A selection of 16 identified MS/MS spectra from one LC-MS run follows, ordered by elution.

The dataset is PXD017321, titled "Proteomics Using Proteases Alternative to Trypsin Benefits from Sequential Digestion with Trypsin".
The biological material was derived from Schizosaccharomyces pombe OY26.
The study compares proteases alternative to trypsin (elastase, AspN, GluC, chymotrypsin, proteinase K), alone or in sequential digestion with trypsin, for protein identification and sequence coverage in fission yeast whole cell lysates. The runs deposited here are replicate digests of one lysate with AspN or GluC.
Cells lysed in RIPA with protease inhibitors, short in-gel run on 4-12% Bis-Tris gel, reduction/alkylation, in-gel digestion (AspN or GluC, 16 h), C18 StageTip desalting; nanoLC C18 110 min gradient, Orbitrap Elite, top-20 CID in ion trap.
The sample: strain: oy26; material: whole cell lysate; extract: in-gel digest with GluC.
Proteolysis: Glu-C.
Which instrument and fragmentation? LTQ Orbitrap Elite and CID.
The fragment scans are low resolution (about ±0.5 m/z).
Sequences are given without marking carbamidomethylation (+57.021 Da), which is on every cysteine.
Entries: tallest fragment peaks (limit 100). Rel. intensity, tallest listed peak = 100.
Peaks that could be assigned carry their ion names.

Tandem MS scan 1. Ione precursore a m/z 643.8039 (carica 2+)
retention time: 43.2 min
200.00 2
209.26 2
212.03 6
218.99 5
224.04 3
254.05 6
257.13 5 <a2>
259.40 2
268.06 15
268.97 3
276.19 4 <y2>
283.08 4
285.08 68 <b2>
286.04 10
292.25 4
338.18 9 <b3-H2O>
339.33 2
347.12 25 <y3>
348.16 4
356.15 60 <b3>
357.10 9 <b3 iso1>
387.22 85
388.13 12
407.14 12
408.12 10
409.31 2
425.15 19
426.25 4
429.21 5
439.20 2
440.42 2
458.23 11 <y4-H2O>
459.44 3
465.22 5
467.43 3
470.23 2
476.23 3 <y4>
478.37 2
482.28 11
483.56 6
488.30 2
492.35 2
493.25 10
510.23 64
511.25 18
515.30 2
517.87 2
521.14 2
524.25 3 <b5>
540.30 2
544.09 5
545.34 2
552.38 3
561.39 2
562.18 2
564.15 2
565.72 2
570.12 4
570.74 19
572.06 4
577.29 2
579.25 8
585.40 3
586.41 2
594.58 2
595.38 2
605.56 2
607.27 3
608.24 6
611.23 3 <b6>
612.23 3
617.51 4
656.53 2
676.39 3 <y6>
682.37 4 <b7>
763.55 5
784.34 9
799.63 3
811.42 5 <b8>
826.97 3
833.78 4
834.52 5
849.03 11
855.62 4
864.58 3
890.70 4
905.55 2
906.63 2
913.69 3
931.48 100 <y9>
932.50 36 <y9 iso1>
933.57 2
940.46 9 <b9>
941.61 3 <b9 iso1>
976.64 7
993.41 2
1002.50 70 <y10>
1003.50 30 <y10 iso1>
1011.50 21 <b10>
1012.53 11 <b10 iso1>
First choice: FHAPASAEEAKE
Estimated confidence: 99%
Precursor error: -0.5 ppm
Share of listed intensity explained: 49%
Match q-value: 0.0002
From protein: Threonine--tRNA ligase, cytoplasmic (ths1, P87144)
Location: 544-555

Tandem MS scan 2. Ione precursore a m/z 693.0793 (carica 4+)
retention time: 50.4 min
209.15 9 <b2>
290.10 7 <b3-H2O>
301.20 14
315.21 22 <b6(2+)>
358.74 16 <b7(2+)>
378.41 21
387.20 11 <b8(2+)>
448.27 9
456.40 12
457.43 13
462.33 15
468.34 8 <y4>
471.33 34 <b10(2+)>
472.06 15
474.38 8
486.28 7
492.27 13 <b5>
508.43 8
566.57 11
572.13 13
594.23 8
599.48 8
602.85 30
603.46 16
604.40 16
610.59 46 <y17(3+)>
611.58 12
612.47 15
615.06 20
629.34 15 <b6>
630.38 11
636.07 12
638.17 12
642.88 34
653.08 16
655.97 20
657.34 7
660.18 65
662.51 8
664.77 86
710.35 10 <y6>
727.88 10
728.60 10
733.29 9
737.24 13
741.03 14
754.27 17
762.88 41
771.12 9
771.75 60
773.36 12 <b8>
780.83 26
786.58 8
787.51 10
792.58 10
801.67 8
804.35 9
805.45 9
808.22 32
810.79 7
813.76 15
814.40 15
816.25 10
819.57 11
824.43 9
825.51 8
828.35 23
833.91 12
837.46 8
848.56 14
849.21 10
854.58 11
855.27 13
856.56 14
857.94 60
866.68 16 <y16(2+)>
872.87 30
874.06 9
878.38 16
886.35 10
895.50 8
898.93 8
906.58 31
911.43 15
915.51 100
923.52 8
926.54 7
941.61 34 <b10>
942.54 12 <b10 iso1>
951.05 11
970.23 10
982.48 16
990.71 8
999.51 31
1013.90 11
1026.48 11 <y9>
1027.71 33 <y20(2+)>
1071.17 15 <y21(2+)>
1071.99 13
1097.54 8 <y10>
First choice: HAVSPHSGPAPPSYSSLASNDNKHQSP
Estimated confidence: 99%
Precursor error: -0.8 ppm
Share of listed intensity explained: 19%
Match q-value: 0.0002
From protein: Plasma membrane proteolipid 31 (pmp31, O74837)
Location: 83-109

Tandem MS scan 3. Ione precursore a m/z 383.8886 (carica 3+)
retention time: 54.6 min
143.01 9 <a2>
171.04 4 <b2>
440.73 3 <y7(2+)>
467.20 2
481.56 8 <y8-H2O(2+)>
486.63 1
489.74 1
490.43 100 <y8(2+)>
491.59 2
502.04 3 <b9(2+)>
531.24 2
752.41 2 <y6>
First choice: GIVKAYKELE
Estimated confidence: 90%
Precursor error: -0.1 ppm
Share of listed intensity explained: 94%
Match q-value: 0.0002
From protein: Probable delta-1-pyrroline-5-carboxylate dehydrogenase (SPBC24C6.04, O74766)
Location: 29-38

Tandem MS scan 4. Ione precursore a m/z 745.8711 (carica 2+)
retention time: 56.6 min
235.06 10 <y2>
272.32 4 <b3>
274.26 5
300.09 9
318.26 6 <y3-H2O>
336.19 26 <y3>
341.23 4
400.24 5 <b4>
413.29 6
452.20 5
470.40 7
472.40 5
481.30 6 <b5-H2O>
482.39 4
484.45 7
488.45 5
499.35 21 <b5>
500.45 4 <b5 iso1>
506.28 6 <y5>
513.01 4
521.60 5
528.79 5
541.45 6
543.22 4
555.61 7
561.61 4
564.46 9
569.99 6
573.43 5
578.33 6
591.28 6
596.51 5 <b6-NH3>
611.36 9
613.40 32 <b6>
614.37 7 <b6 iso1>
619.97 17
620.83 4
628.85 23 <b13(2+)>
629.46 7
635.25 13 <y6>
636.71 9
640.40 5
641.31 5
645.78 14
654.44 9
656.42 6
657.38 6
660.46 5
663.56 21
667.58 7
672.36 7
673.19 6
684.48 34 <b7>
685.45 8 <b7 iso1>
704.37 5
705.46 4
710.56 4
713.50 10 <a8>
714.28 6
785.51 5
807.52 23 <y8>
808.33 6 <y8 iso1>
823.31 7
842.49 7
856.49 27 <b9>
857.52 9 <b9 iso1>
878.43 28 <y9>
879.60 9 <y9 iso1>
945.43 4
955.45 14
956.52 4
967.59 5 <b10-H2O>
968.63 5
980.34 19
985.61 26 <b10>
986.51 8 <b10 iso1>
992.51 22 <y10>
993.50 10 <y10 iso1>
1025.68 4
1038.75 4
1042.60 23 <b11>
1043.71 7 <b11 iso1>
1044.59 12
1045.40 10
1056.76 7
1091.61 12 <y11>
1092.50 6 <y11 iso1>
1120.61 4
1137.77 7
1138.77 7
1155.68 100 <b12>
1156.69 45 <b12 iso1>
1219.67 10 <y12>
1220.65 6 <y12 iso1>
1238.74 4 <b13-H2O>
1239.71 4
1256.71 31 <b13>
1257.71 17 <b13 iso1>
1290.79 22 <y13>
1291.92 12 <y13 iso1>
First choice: TVAKVNAGDEGITSE
Estimated confidence: 99%
Precursor error: +1.1 ppm
Share of listed intensity explained: 63%
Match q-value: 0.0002
From protein: Iron-sulfur cluster biogenesis chaperone, mitochondrial (ssc1, P22774)
Location: 618-632

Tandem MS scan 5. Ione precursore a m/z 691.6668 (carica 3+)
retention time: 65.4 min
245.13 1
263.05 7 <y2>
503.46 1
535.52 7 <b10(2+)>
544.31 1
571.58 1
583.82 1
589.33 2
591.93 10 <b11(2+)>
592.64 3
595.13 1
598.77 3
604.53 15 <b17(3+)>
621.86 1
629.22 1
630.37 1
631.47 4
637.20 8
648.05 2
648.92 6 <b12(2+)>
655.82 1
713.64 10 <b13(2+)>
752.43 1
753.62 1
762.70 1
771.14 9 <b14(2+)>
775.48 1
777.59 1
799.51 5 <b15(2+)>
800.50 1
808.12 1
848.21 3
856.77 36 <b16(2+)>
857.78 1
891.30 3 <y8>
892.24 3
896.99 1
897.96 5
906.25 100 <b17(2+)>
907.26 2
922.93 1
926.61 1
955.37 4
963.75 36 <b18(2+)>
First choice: DLSRSPSRAVLNEDGNVDE
Estimated confidence: 99%
Precursor error: +0.7 ppm
Share of listed intensity explained: 80%
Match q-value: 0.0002
From protein: Uncharacterized serine-rich protein C18E5.07 (SPBC18E5.07, O94497)
Location: 215-233

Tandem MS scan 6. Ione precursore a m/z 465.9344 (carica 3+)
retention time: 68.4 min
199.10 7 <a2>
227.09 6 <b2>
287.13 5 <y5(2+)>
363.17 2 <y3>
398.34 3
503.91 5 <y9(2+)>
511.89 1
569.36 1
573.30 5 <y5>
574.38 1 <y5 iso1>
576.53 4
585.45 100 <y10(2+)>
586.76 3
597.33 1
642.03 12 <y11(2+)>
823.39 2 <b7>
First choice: ILYGKTFPISKE
Estimated confidence: 90%
Precursor error: +0.3 ppm
Share of listed intensity explained: 92%
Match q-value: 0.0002
From protein: Pyruvate dehydrogenase E1 component subunit beta, mitochondrial (pdb1, Q09171)
Location: 209-220

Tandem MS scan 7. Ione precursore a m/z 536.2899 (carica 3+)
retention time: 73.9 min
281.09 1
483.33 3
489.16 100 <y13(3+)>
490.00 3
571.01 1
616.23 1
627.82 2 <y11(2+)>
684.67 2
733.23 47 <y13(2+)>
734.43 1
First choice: AAPNLLVLTRHGESE
Estimated confidence: 90%
Precursor error: +0.2 ppm
Share of listed intensity explained: 92%
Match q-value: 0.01
From protein: Phosphoglycerate mutase (gpm1, P36623)
Location: 5-19

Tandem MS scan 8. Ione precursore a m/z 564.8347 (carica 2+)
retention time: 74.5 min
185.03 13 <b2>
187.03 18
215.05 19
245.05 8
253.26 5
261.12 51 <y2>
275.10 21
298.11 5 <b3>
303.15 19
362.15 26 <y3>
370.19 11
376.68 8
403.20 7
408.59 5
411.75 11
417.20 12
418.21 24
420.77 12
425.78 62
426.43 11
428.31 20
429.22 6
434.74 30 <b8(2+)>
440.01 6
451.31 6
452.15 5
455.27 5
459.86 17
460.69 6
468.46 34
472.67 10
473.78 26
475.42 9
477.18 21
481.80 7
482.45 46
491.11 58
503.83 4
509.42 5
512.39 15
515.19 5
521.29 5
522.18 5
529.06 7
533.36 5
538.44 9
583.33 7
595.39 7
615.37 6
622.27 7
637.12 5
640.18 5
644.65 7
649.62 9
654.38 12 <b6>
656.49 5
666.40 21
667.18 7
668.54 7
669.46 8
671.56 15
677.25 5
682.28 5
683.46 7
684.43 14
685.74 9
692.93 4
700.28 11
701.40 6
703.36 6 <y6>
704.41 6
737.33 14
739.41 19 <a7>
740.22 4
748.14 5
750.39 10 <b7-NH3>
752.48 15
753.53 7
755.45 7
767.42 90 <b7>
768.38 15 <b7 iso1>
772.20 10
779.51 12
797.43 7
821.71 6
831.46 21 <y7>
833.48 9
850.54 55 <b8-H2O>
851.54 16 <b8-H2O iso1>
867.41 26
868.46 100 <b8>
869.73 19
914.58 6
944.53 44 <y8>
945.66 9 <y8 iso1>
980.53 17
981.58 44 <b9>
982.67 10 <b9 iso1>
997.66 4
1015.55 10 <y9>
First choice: IALKNNITLE
Estimated confidence: 99%
Precursor error: -0.2 ppm
Share of listed intensity explained: 38%
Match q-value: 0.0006
From protein: Tryptophan synthase (trp2, O13831)
Location: 71-80

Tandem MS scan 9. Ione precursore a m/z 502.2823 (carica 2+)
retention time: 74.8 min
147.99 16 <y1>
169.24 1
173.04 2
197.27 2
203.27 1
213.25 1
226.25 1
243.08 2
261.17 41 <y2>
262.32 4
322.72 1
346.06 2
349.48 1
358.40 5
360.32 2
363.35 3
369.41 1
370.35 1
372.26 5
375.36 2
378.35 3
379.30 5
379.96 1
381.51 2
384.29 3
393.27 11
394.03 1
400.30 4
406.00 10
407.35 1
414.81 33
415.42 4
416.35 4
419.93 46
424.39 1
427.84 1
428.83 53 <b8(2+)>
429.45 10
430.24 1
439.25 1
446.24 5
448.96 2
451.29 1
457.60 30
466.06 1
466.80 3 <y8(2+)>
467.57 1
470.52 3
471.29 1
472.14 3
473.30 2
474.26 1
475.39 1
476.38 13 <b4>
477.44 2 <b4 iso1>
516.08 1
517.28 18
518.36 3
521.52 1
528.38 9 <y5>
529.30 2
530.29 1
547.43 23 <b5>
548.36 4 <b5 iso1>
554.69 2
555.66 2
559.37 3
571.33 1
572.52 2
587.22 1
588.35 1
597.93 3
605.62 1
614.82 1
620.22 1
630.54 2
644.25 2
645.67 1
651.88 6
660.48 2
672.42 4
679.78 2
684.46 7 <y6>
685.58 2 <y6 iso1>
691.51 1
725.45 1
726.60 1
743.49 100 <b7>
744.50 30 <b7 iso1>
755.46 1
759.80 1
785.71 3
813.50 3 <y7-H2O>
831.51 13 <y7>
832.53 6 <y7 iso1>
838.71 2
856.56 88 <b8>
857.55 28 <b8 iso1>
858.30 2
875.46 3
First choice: ATFRAPVLE
Estimated confidence: 99%
Precursor error: +0.2 ppm
Share of listed intensity explained: 58%
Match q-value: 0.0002
From protein: Oxalate--CoA ligase (pcs60, O74976)
Location: 296-304

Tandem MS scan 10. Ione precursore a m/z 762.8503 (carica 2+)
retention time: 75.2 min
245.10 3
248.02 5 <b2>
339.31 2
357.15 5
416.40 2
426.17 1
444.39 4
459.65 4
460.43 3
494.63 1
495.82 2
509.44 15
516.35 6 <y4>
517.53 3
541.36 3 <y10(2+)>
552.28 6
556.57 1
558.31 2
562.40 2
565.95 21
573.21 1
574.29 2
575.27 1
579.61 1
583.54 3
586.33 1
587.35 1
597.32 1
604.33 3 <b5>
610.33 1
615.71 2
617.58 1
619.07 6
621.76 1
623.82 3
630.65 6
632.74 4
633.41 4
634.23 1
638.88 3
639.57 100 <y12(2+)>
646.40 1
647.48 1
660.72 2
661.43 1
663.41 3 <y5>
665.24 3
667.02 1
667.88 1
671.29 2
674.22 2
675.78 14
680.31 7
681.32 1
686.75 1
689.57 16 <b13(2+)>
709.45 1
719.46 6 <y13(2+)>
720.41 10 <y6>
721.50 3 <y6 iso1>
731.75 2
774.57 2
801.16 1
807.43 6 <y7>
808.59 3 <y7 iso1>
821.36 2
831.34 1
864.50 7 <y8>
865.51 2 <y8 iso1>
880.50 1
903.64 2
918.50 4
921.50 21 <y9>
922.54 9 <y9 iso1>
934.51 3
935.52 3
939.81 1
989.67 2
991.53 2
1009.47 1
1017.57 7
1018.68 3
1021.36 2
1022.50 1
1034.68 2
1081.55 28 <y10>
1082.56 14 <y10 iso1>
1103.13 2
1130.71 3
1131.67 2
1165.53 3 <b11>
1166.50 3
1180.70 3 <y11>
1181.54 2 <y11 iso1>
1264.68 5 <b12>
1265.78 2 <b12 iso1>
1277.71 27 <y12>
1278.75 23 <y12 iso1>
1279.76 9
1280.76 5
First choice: SCPVCGGSGFRVIE
Estimated confidence: 99%
Precursor error: -0.0 ppm
Share of listed intensity explained: 58%
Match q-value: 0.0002
From protein: DnaJ-related protein spj1 (spj1, O94625)
Location: 171-184

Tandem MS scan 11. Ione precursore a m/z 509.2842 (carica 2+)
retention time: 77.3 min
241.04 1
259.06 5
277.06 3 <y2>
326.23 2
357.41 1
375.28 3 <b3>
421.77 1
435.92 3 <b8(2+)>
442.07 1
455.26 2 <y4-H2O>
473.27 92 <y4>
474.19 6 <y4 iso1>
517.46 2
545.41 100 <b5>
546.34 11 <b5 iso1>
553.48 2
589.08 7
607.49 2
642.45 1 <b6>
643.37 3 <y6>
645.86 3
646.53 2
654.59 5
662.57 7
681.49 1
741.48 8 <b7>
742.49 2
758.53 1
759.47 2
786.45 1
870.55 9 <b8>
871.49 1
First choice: KFVGIPVEE
Estimated confidence: 99%
Precursor error: -0.4 ppm
Share of listed intensity explained: 83%
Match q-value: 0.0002
From protein: Dihydrofolate reductase (dfr1, P36591)
Location: 417-425

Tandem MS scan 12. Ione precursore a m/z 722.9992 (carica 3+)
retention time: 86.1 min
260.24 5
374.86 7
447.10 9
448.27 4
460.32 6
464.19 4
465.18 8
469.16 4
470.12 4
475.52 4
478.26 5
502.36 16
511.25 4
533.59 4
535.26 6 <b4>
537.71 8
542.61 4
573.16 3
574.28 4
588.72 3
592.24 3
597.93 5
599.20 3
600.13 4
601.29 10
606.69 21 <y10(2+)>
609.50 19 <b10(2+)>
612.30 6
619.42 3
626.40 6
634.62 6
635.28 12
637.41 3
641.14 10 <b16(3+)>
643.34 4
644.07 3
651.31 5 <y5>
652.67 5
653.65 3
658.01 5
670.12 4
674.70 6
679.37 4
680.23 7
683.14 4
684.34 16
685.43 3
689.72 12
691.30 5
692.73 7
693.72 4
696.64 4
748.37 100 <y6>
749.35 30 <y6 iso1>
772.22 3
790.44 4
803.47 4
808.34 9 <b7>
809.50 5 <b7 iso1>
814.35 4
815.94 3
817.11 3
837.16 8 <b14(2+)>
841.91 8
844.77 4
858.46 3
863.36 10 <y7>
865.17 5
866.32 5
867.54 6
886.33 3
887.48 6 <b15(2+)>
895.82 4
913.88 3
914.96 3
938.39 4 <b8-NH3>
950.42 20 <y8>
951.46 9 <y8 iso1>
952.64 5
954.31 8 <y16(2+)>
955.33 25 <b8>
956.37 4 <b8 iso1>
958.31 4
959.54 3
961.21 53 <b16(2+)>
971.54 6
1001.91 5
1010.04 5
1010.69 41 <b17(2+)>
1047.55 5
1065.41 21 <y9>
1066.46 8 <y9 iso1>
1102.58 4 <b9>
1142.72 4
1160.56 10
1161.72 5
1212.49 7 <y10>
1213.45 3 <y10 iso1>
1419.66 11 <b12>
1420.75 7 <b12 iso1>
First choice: MQKFATTFFDSDPRTM(ox)VE
Estimated confidence: 99%
Precursor error: -0.2 ppm
Share of listed intensity explained: 55%
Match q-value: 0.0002
From protein: Glycerol-3-phosphate dehydrogenase [NAD(+)] 1 (gpd1, P21696)
Location: 263-280

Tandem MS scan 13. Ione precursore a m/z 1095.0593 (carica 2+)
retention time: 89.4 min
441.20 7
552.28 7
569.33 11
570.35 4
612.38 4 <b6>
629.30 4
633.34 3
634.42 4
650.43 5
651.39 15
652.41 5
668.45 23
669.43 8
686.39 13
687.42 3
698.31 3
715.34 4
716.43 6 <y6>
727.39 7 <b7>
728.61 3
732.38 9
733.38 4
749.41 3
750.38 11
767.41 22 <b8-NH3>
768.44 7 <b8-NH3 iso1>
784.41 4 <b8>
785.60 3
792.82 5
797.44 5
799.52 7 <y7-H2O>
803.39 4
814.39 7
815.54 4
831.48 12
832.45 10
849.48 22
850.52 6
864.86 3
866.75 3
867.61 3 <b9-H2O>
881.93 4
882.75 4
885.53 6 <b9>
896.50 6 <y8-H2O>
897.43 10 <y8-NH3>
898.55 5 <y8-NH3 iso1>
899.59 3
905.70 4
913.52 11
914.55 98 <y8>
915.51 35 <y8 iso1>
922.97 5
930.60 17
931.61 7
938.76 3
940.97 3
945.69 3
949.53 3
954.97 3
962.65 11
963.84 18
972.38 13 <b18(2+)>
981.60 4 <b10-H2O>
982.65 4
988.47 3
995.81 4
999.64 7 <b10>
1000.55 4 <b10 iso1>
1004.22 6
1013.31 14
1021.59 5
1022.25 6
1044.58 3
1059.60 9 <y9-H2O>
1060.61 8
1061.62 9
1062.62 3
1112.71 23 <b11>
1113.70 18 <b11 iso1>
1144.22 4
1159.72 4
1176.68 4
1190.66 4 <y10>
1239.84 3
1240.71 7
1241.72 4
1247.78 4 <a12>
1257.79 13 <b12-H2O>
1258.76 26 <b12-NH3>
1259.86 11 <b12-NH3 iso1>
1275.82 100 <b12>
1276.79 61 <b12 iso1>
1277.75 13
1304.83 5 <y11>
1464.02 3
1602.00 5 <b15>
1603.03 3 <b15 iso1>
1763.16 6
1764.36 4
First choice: VDVLGKDGTNIYPTQNQVVE
Estimated confidence: 99%
Precursor error: +1.3 ppm
Share of listed intensity explained: 54%
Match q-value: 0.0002
From protein: Uncharacterized protein C12G12.07c (SPAC12G12.07c, Q09871)
Location: 290-309

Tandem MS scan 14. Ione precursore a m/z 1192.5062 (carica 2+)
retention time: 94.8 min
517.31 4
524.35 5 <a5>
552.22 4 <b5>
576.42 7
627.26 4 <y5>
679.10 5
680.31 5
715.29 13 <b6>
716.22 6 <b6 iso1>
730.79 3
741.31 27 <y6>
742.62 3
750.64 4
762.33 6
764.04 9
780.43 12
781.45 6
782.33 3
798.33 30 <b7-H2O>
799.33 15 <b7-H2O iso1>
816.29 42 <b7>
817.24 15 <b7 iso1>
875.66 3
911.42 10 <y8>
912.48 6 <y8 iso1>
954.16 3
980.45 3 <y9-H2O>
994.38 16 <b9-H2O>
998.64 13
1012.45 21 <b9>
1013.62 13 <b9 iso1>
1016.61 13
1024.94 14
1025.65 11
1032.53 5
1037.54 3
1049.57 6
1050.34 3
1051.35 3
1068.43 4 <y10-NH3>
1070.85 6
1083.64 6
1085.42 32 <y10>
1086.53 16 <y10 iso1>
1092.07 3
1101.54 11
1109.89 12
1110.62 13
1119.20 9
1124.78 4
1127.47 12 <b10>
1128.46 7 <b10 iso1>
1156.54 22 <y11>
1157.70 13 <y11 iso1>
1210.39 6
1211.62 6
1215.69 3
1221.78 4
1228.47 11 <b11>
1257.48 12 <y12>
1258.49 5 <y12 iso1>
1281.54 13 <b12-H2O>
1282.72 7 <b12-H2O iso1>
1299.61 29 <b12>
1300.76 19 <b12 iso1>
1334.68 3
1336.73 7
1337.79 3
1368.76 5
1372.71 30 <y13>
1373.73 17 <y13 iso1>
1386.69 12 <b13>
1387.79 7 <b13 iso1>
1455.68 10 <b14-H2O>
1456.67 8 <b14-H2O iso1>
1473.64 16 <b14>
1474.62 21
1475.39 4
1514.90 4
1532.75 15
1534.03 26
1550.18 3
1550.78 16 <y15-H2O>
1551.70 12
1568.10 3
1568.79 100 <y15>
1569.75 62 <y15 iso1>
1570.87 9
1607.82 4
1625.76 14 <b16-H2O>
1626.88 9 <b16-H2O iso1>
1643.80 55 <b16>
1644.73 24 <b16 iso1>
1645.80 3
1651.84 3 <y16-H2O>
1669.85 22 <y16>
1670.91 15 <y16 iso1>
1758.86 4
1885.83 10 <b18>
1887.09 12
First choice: SYGDEYTPVDTASSGINQYSTE
Estimated confidence: 99%
Precursor error: +0.1 ppm
Share of listed intensity explained: 70%
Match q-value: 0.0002
From protein: 1,3-beta-glucan synthase component bgs4 (bgs4, O74475)
Location: 74-95

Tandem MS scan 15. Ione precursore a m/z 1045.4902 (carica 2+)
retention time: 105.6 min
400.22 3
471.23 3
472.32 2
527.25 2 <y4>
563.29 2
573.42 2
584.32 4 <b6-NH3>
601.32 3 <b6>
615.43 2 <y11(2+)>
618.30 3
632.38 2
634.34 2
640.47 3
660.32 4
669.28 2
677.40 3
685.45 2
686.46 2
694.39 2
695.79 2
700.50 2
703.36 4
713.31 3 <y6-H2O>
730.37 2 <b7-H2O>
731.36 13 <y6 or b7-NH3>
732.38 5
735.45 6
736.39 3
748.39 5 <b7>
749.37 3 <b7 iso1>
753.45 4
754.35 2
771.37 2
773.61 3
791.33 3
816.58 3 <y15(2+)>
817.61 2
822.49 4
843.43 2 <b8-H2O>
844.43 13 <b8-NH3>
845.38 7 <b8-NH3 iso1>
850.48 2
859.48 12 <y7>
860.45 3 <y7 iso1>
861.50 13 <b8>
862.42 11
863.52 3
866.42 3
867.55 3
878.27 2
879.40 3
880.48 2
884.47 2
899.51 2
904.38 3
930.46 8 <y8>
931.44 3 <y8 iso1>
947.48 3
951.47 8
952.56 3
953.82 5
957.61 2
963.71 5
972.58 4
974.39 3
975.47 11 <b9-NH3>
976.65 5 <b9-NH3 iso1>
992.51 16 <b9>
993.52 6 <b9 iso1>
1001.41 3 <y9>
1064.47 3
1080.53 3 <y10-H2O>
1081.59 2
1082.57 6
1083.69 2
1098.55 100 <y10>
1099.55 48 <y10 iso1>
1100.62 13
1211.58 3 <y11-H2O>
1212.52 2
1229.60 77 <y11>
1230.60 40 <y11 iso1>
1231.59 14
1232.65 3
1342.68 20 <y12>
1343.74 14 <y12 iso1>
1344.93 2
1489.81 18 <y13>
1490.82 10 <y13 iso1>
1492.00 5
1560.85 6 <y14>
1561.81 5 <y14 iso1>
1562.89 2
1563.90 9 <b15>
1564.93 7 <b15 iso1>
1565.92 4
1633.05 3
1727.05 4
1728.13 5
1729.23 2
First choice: ALNCAAFIMPAAKGFYSEE
Estimated confidence: 99%
Precursor error: +0.5 ppm
Share of listed intensity explained: 70%
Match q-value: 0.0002
From protein: Probable pyruvate decarboxylase Pdc101 (pdc101, Q92345)
Location: 241-259

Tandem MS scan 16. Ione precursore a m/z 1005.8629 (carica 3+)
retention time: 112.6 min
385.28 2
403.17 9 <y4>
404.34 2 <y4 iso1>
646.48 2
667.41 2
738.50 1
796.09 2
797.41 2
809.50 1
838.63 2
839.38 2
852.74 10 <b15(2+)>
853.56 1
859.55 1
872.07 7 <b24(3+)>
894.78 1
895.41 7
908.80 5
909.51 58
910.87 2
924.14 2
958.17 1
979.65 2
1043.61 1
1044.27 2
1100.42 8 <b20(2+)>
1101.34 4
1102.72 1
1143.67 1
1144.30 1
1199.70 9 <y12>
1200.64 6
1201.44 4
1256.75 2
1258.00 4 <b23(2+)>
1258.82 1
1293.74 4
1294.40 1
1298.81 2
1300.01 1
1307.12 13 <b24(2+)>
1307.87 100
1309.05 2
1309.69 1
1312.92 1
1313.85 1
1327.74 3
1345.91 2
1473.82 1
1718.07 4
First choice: SARVNYPSFRIPMAIIPATISNNVPGTE
Estimated confidence: 90%
Precursor error: +0.7 ppm
Share of listed intensity explained: 20%
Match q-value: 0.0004
From protein: ATP-dependent 6-phosphofructokinase (pfk1, O42938)
Location: 694-721